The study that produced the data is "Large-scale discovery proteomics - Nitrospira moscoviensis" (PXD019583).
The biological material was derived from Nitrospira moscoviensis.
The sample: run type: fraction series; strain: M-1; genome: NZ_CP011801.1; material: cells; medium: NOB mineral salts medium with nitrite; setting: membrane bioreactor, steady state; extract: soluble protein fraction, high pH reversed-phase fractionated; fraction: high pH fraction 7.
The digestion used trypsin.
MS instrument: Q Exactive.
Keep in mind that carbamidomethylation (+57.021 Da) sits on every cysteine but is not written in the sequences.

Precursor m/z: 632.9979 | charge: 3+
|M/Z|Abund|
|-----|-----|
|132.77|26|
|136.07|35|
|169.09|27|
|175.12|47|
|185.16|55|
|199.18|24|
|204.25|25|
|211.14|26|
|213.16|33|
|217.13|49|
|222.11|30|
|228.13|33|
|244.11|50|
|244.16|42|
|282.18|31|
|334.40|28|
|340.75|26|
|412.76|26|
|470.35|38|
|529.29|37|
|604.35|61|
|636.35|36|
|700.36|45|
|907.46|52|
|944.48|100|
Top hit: VIWDSPALAPFGNPTSPK
Match probability: 90%
Error: -3.3 ppm
Matched intensity: 32%
Cleavages seen: 5 of 17
From protein: Uncharacterized protein (NITMOv2_1456, A0A0K2GAA6)
Location: 111-128
Measured neutral mass: 1895.972 Da
Residues the ladder does not order: V1-I2, W3-A9, P10-F11, G12-N13, P14-S16, P17-K18
Ions assigned:
- 944.48: y9
- 185.16: a2
- 700.36: y7
- 244.16: y2
- 529.29: y5
- 213.16: b2